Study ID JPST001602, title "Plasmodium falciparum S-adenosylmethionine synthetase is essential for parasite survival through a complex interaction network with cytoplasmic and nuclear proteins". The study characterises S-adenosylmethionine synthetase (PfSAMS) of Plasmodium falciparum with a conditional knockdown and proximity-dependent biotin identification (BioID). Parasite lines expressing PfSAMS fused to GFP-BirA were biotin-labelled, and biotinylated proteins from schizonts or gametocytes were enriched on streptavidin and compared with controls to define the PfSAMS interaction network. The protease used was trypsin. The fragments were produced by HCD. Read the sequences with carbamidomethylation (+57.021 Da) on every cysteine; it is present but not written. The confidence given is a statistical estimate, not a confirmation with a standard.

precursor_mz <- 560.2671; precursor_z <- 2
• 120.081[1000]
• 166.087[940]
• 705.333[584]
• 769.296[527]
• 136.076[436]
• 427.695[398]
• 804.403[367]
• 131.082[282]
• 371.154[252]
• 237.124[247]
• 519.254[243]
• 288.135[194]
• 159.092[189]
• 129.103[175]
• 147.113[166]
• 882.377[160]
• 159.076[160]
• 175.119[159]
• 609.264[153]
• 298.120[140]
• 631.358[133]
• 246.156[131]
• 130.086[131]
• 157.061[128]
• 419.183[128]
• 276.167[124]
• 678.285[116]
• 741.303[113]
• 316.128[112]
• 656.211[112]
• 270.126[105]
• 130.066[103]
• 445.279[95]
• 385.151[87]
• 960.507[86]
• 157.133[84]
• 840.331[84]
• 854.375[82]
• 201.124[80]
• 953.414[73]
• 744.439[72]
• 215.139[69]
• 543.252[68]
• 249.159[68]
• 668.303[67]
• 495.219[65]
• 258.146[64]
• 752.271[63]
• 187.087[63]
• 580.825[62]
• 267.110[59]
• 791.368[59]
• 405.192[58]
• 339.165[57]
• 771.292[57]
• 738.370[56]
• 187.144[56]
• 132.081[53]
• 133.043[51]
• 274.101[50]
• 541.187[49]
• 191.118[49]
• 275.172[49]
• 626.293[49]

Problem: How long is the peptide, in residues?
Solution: Number of residues: 8.

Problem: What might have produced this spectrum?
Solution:
1) EWVWNETR 99%

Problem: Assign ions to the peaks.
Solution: 159.092 (Imm-W), 175.119 (y1), 276.167 (y2), 288.135 (a2), 298.120 (b2-H2O), 316.128 (b2), 519.254 (y4), 705.333 (y5), 804.403 (y6)

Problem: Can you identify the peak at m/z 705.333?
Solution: The annotation at m/z 705.333 is y5, which stands for the last 5 residues (WNETR), charge 1+.

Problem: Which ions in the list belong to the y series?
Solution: y1, y2, y4, y5 and y6.

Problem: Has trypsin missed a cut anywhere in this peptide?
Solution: It has none.

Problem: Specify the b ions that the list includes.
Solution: b2.